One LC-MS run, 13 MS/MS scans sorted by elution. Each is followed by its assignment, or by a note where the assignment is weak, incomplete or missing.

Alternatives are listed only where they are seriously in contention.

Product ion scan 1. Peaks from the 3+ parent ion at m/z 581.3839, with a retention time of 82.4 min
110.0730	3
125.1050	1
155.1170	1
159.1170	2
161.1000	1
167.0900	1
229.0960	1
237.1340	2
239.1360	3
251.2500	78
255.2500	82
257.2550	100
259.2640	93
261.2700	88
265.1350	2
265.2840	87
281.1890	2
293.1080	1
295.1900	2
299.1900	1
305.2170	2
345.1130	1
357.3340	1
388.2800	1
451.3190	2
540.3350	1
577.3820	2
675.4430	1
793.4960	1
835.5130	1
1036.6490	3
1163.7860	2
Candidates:
* [TMTpro]-K[TMTpro]VADGLVK[TMTpro]: 90%
Interpreted peaks: 451.3190 y1 +K[TMTpro] | 835.5130 y5 | 540.3350 b5^2 | 305.2170 tag ion

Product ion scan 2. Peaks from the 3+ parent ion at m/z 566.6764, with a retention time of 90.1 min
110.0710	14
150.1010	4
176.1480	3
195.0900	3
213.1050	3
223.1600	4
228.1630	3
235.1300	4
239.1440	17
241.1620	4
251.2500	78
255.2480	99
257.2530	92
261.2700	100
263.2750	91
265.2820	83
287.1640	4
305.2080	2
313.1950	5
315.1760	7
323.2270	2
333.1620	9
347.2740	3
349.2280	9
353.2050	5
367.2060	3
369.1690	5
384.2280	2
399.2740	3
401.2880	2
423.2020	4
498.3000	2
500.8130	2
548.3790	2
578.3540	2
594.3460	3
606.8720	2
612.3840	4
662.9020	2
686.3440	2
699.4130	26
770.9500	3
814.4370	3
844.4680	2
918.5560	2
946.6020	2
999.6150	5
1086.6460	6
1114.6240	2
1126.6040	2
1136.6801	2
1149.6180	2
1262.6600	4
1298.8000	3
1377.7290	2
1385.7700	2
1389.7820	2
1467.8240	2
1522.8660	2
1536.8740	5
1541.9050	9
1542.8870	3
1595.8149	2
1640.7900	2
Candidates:
* [TMTpro]-K[TMTpro]FDSPNILR: 90%
Interpreted peaks: 401.2880 y3 +ILR | 612.3840 y5 +PN | 699.4130 y6 +S | 814.4370 y7 +D | 999.6150 b3 +[TMTpro]-K[TMTpro]FD | 1086.6460 b4 +S | 498.3000 y4-NH3

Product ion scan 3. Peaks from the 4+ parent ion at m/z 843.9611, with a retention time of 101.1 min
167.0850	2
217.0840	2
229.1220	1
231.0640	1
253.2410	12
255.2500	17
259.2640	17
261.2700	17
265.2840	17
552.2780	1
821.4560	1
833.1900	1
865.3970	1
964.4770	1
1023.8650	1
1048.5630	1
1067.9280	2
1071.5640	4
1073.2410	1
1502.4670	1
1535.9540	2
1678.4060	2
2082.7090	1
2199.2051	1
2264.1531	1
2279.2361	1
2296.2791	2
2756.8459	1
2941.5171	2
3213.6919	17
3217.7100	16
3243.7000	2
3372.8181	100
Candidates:
* [TMTpro]-SC[Carbamidomethyl]PSEVLVC[Carbamidomethyl]TTSPDRPGPPTRPLIK[TMTpro]: 60%
Interpreted peaks: 1535.9540 y11 | 2296.2791 y18 | 552.2780 b2 +[TMTpro]-SC[Carbamidomethyl] | 865.3970 b5 +PSE | 964.4770 b6 +V | 2279.2361 y18-NH3 | 3372.8181 precursor

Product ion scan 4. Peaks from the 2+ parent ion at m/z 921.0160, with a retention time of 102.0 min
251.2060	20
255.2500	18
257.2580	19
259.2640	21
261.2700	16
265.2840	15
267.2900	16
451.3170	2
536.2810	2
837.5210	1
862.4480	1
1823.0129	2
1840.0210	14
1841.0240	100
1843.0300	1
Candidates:
* [TMTpro]-AC[Carbamidomethyl]PAGTAAC[Carbamidomethyl]LLK[TMTpro]: 90%
Interpreted peaks: 451.3170 y1 +K[TMTpro] | 837.5210 y4 +C[Carbamidomethyl]LL | 536.2810 b2 +[TMTpro]-AC[Carbamidomethyl] | 862.4480 b6 | 1841.0240 precursor

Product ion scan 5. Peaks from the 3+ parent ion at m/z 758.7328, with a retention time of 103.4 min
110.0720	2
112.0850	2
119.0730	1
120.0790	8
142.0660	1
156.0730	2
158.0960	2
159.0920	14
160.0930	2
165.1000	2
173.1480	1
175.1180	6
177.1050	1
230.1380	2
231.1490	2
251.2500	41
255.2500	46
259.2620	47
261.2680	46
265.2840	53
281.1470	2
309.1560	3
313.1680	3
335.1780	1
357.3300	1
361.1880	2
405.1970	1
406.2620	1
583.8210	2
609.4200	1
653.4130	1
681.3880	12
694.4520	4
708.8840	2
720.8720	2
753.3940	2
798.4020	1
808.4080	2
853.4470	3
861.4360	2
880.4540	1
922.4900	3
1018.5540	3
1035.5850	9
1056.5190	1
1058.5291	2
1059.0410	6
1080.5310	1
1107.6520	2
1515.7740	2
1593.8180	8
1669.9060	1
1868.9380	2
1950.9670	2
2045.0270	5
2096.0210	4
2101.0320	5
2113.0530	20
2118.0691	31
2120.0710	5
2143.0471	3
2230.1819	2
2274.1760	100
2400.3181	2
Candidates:
* [TMTpro]-TFQPGSWMPEDSK[TMTpro]R: 90%
Interpreted peaks: 175.1180 y1 +R | 694.4520 y3 +SK[TMTpro] | 1035.5850 y6 +PED | 583.8210 y7^2 +M | 1593.8180 y11 | 861.4360 y12^2 +Q | 1868.9380 y13 +F | 406.2620 b1 +[TMTpro]-T | 681.3880 b3 +FQ | 922.4900 b6 +PGS | 1018.5540 y6-NH3 | 2274.1760 precursor | 120.0790 immonium F | 159.0920 immonium W

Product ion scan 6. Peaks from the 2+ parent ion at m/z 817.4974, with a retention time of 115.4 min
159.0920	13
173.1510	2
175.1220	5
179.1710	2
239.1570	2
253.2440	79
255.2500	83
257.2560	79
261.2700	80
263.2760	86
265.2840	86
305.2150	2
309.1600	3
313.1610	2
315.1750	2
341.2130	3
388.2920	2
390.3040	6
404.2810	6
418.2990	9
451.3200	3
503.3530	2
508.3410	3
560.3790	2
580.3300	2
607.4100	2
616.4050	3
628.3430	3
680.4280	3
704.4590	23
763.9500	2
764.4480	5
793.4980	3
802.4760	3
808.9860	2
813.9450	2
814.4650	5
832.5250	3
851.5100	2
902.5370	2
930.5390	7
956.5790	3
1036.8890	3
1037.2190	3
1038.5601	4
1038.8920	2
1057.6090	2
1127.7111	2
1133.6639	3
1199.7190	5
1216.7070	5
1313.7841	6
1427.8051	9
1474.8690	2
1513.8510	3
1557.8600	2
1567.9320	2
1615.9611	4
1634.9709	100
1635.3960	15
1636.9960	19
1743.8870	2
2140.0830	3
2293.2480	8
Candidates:
* [TMTpro]-LPTWQPVGK[TMTpro]: 90%
Interpreted peaks: 451.3200 y1 +K[TMTpro] | 508.3410 y2 +G | 607.4100 y3 +V | 704.4590 y4 +P | 832.5250 y5 +Q | 1216.7070 y8 +PTW | 418.2990 b1 +[TMTpro]-L | 616.4050 b3 +PT | 802.4760 b4 +W | 930.5390 b5 +Q | 390.3040 a1 | 902.5370 a5 | 808.9860 precursor-NH3^2 | 159.0920 immonium W | 305.2150 tag ion

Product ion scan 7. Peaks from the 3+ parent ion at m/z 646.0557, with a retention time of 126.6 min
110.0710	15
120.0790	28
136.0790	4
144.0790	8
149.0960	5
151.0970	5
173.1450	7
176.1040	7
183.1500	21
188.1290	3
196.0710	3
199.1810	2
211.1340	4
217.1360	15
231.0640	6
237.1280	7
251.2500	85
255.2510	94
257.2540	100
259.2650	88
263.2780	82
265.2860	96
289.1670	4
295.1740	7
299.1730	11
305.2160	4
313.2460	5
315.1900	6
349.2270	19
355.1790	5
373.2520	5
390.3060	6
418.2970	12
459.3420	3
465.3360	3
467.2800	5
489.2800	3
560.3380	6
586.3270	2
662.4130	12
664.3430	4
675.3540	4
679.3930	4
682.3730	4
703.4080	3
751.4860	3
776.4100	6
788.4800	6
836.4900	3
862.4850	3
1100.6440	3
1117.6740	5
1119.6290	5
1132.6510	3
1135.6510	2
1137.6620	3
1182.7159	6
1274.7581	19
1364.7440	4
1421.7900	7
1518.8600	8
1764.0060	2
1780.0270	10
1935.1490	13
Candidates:
* [TMTpro]-LPFPIIDDK[TMTpro]NR: 90%
Interpreted peaks: 289.1670 y2 +NR | 836.4900 y4 +DK[TMTpro] | 1274.7581 y8 | 1421.7900 y9 +F | 1518.8600 y10 +P | 418.2970 b1 +[TMTpro]-L | 662.4130 b3 +PF | 390.3060 a1 | 120.0790 immonium F | 305.2160 tag ion

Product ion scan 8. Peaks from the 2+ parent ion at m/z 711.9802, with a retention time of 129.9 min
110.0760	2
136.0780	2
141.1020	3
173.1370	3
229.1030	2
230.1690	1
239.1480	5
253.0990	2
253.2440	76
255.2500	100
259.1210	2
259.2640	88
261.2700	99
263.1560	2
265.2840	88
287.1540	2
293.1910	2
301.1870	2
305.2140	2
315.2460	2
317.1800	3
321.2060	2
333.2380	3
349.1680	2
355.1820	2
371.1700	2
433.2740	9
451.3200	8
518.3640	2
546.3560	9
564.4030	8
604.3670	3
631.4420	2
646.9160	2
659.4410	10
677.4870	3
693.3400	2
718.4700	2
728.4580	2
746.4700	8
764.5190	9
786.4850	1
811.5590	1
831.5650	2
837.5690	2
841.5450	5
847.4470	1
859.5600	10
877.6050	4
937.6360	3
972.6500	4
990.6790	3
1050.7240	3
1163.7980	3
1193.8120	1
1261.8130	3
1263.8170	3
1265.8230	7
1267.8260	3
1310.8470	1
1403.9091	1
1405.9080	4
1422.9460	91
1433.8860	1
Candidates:
* [TMTpro]-QLLSIIK[TMTpro]: 90%
Interpreted peaks: 451.3200 y1 +K[TMTpro] | 564.4030 y2 +I | 677.4870 y3 +I | 764.5190 y4 +S | 877.6050 y5 +L | 990.6790 y6 +L | 433.2740 b1 +[TMTpro]-Q | 546.3560 b2 +L | 659.4410 b3 +L | 746.4700 b4 +S | 859.5600 b5 +I | 972.6500 b6 +I | 728.4580 b4-H2O | 841.5450 b5-H2O | 518.3640 a2 | 631.4420 a3 | 831.5650 a5 | 1422.9460 precursor | 305.2140 tag ion

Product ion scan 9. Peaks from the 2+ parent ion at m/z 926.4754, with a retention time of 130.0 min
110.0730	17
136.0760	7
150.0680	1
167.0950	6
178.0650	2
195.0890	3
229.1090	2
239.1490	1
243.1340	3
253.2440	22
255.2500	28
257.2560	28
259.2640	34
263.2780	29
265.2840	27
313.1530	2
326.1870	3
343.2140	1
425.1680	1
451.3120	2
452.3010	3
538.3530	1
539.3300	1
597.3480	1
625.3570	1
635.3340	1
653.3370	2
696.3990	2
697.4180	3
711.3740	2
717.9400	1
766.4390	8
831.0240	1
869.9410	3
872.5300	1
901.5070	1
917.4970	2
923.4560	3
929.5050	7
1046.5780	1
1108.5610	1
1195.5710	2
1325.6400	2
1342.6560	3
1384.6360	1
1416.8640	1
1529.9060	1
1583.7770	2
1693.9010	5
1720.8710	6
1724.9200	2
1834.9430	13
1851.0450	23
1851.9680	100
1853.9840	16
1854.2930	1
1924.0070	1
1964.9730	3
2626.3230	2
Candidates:
* [TMTpro]-FSNLYPDNSLAGHL: 90%
Interpreted peaks: 326.1870 y3 +GHL | 711.3740 y7 | 923.4560 y9 +PD | 766.4390 b4 | 929.5050 b5 +Y | 1342.6560 b9 | 1583.7770 b12 +LAG | 1720.8710 b13 +H | 1325.6400 b9-NH3 | 625.3570 a3 | 901.5070 a5 | 110.0730 immonium H | 136.0760 immonium Y

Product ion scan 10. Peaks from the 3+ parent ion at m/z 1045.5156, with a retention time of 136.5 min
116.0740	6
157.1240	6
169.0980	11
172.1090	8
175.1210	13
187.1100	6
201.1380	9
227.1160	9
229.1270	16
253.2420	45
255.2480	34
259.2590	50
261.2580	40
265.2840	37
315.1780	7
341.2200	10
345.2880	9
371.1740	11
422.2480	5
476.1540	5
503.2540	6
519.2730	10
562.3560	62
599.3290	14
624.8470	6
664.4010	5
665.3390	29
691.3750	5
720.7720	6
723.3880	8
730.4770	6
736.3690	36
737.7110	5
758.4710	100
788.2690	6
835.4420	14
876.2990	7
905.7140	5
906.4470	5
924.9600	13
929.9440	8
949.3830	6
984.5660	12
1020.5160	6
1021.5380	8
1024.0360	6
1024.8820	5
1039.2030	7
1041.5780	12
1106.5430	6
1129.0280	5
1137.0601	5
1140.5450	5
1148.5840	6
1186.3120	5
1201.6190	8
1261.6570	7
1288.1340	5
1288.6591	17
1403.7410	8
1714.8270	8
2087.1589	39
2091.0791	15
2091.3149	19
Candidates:
* [TMTpro]-GTVPVPEGC[Carbamidomethyl]SPC[Carbamidomethyl]SVAALQNAVAFSANAR: 90%
Interpreted peaks: 175.1210 y1 +R | 665.3390 y6 | 736.3690 y7 +A | 835.4420 y8 +V | 1020.5160 y10 +NA | 1148.5840 y11 +Q | 1261.6570 y12 +L | 1403.7410 y14 +AA | 1140.5450 y22^2 | 562.3560 b3 +[TMTpro]-GTV | 758.4710 b5 +PV | 984.5660 b7 +PE | 1041.5780 b8 +G | 1201.6190 b9 +C[Carbamidomethyl] | 1288.6591 b10 +S | 229.1270 y2-NH3 | 730.4770 a5

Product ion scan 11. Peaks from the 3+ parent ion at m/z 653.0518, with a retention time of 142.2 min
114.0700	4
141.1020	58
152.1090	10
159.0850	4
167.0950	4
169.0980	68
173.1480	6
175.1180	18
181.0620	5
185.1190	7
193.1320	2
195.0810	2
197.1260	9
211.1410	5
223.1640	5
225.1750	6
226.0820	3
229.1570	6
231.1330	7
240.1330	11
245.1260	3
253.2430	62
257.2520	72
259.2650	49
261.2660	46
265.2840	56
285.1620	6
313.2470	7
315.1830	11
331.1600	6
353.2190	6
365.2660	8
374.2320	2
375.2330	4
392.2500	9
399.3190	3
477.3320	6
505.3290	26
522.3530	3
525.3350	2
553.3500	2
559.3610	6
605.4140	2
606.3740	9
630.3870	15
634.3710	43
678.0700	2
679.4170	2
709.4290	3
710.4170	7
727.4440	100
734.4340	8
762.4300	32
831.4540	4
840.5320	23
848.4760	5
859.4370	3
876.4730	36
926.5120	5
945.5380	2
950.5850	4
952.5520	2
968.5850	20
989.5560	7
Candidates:
* [TMTpro]-SLEQNIQLPAALLSR: 99%
Interpreted peaks: 175.1180 y1 +R | 375.2330 y3 +LS | 630.3870 y6 +AAL | 727.4440 y7 +P | 840.5320 y8 +L | 968.5850 y9 +Q | 505.3290 b2 +[TMTpro]-SL | 634.3710 b3 +E | 762.4300 b4 +Q | 876.4730 b5 +N | 989.5560 b6 +I | 245.1260 y2-NH3 | 709.4290 y7-H2O | 710.4170 y7-NH3 | 477.3320 a2 | 606.3740 a3 | 734.4340 a4 | 848.4760 a5 | 240.1330 internal PAA | 353.2190 internal LPAA

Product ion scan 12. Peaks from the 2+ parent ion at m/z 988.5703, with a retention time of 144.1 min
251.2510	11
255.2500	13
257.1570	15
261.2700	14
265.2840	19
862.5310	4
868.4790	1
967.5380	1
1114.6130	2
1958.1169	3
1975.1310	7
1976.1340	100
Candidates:
* [TMTpro]-SFTIDVFPVTNK[TMTpro]: 90%
Interpreted peaks: 862.5310 y5 | 868.4790 b5 | 967.5380 b6 +V | 1114.6130 b7 +F | 1976.1340 precursor

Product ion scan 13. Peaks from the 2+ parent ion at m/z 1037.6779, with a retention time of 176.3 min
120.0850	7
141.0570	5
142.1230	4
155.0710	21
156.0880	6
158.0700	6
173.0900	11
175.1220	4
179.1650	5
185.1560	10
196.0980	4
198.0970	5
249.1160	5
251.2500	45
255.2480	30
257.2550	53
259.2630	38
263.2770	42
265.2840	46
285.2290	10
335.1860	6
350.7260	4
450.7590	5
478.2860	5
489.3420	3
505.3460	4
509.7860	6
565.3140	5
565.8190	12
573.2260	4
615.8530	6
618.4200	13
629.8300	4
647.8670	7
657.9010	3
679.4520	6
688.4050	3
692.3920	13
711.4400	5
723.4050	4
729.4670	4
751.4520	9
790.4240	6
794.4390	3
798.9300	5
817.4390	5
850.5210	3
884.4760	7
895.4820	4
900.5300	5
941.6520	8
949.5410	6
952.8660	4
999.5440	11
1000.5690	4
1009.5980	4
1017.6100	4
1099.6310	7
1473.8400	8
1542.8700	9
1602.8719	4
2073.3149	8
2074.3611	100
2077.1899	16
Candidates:
* [TMTpro]-SLIPLLGLLVAATGK[TMTpro]: 90%
Interpreted peaks: 751.4520 y5 | 850.5210 y6 +V | 618.4200 b3 +[TMTpro]-SLI | 941.6520 b6 +PLL | 2074.3611 precursor

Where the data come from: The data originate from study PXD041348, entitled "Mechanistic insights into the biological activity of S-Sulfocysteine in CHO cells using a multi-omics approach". Taxonomy: Cricetulus griseus. The sample: run type: fraction series; strain: CHO-K1 GS; material: cells; extract: tryptic peptides, high pH reversed-phase fraction; fraction: fraction 4. Enzyme used for proteolysis: trypsin. The experiment used timsTOF Pro as its mass spectrometer.